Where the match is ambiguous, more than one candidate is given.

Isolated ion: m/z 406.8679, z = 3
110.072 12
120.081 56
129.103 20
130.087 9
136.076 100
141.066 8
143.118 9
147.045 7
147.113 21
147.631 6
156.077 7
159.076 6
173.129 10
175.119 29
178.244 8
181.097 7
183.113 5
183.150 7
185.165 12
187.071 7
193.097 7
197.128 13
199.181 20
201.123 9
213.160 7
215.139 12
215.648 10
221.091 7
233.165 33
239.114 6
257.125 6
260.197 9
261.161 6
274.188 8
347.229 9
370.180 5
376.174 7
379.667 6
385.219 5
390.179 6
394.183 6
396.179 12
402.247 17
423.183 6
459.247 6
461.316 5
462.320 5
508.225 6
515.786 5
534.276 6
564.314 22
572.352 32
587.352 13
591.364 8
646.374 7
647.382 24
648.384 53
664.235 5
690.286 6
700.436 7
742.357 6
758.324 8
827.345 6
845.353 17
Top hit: FLISSYNHTH, probability 95%
Mods: none
Chemical formula: C56H79N15O16
Mass error: -0.9 ppm
Matched intensity: 35%
Cleavages seen: 7 of 9
Protein: DNA methylase N-4/N-6 (Moth_0639, Q2RKS2)
Protein positions: 374-383
Protein's organism: Moorella thermoacetica
Precursor neutral mass: 1217.582 Da
Cleavage: one end was not made by the enzyme
Order taken from the database: F1-L2, S5-Y6
Peak identities: y1 +H (156.077), y2 +T (257.125), y3 +H (394.183), y4 +N (508.225), y6 +SY (758.324), y6++ (379.667), y7 +S (845.353), y7++ (423.183), b2 +FL (261.161), y2-H2O (239.114), y3-H2O (376.174), y7-H2O (827.345), a2 (233.165), immonium H (110.072), immonium F (120.081), immonium Y (136.076)

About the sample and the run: This sample is of Moorella thermoacetica ATCC 39073 origin. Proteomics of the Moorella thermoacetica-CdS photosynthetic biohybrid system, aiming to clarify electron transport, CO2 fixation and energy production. Recorded for this sample: strain: ATCC 39073. Enzymatic digestion was performed using trypsin. Note that the data were acquired on Orbitrap Fusion Lumos with HCD fragmentation.